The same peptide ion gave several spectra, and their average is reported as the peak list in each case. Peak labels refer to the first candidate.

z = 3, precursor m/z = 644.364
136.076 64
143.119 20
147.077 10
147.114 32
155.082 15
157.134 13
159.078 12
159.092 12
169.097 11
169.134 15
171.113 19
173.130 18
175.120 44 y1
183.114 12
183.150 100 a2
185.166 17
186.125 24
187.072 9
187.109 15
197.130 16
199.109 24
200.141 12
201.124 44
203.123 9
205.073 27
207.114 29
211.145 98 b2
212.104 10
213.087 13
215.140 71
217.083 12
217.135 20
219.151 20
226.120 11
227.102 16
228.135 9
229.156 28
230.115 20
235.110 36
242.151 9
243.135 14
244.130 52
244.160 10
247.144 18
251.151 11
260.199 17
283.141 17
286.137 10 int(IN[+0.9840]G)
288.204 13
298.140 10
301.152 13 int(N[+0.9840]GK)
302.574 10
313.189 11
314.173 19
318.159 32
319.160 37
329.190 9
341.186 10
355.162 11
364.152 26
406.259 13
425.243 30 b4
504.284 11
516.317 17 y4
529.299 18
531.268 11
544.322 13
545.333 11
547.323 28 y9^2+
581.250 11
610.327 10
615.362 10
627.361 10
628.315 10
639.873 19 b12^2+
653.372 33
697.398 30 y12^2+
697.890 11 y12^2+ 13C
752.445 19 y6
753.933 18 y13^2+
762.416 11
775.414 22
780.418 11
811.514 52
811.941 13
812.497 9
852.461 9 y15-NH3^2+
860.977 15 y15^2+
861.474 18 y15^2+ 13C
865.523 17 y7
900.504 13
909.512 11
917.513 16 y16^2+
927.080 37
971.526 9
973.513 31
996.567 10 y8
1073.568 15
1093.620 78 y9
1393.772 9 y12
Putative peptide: PLVDIN[+0.9840]GKPMIVHVLER (near certain)
Share of listed intensity explained: 29% | Bonds covered: 11 of 16 | Protein: 3-deoxy-manno-octulosonate cytidylyltransferase (kdsB, P04951)

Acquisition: Sample: Escherichia coli. Acquired with HCD fragmentation.